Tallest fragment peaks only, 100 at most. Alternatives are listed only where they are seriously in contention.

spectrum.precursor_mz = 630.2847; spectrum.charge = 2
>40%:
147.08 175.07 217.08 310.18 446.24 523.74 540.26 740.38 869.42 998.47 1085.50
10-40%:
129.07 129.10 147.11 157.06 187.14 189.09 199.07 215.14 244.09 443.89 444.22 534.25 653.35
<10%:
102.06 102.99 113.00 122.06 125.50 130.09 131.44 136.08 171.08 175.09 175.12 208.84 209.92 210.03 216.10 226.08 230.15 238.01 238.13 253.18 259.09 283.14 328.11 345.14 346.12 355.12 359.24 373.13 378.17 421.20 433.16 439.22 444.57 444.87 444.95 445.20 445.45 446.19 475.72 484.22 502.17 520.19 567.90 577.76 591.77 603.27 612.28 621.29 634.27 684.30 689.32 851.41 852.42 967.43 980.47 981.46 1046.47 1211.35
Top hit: SSSEESITEYK [99%]
Modified residues: none; Molecular formula: C52H82N12O24; Error: -1.3 ppm; Neutral mass: 1258.555 Da; Order taken from the database: none
Peak assignments:
| m/z | ion |
|---|---|
| 102.06 | imm E |
| 129.10 | y1-H2O |
| 130.09 | y1-NH3 |
| 136.08 | imm Y |
| 147.08 | a2 |
| 147.11 | y1 |
| 157.06 | b2-H2O |
| 175.07 | b2 |
| 187.14 | IT-CO internal |
| 189.09 | SE-CO internal |
| 199.07 | SE-H2O internal |
| 215.14 | IT internal |
| 217.08 | SE internal |
| 244.09 | b3-H2O |
| 259.09 | EE internal |
| 310.18 | y2 |
| 328.11 | SEE-H2O internal |
| 346.12 | SEE internal |
| 373.13 | b4-H2O |
| 421.20 | y3-H2O |
| 439.22 | y3 |
| 502.17 | b5-H2O |
| 520.19 | b5 |
| 534.25 | y9-H2O++ |
| 540.26 | y4 |
| 577.76 | y10-H2O++ |
| 653.35 | y5 |
| 740.38 | y6 |
| 851.41 | y7-H2O |
| 869.42 | y7 |
| 998.47 | y8 |
| 1085.50 | y9 |

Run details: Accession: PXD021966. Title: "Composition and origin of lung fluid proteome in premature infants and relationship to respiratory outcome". The sample was taken from Homo sapiens. Sample conditions: material: tracheal aspirate; clinical group: intubated premature infant with lung injury. The digest was prepared with trypsin. Note that the data were acquired on Q Exactive with HCD fragmentation.